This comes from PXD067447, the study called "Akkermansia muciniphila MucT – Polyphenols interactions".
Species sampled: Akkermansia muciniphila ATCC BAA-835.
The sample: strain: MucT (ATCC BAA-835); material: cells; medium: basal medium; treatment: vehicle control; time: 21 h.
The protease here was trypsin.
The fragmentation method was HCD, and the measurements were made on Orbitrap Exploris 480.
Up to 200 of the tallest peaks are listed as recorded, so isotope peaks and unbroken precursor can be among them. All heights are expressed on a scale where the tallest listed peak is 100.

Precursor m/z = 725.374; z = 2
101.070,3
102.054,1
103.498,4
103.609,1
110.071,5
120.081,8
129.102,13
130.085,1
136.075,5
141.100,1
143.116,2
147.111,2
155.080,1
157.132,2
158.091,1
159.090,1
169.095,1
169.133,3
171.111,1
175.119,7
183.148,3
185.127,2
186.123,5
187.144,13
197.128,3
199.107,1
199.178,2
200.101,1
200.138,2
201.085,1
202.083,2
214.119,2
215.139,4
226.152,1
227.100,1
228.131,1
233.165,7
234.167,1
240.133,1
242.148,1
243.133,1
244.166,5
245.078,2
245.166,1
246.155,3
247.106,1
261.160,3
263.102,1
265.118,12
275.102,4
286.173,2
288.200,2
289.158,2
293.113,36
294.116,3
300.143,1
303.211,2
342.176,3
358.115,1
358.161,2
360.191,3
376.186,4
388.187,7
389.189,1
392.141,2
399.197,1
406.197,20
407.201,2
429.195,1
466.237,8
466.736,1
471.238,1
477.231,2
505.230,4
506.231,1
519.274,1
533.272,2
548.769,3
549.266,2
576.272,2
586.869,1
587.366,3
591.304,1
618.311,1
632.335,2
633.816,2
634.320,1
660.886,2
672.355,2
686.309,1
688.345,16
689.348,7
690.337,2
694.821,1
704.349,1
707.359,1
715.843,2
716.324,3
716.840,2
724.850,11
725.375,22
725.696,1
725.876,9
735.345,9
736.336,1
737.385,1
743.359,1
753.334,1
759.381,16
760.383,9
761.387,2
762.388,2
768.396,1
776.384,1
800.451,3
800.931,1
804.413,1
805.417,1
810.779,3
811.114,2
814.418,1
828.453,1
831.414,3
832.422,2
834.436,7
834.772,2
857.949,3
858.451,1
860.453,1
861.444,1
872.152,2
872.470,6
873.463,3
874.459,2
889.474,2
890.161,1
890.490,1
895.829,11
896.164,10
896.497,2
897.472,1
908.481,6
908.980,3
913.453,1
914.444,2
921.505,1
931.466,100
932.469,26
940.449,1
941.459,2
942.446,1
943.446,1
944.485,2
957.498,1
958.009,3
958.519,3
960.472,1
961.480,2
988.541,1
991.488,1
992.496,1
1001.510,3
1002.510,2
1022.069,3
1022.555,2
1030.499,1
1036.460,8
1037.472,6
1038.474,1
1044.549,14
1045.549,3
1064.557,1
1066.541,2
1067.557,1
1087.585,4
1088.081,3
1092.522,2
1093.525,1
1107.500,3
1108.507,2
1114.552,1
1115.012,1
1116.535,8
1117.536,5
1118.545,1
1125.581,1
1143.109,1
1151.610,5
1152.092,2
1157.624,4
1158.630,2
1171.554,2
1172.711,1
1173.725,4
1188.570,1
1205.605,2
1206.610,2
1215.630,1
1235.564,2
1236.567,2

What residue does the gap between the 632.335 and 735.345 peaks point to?
The gap comes to 103.010. The residue that fits is cysteine (C), residue mass 103.009.

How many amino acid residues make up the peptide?
The peptide is 13 residues long.

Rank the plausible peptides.
- EYIIPVCVSAEAR (99%)

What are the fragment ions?
931.466 y9; 293.113 b2; 932.469 y9 13C; 725.375 parent²⁺; 406.197 b3; 1044.549 y10; 265.118 a2; 725.876 parent²⁺ 13C; 735.345 y7; 466.237 y9²⁺; 175.119 y1; 388.187 b3-H2O; 136.075 Imm-Y; 1157.624 y11; 275.102 b2-H2O; 1045.549 y10 13C; 246.155 y2; 169.133 int PV-CO; 197.128 int PV; 294.116 b2 13C; 533.272 y5; 407.201 b3 13C; 632.335 y6; 914.444 y9-NH3; 1158.630 y11 13C; 913.453 y9-H2O; 466.736 y9²⁺ 13C; 102.054 a1; 201.085 int AE; 158.091 y1-NH3; 389.189 b3-H2O 13C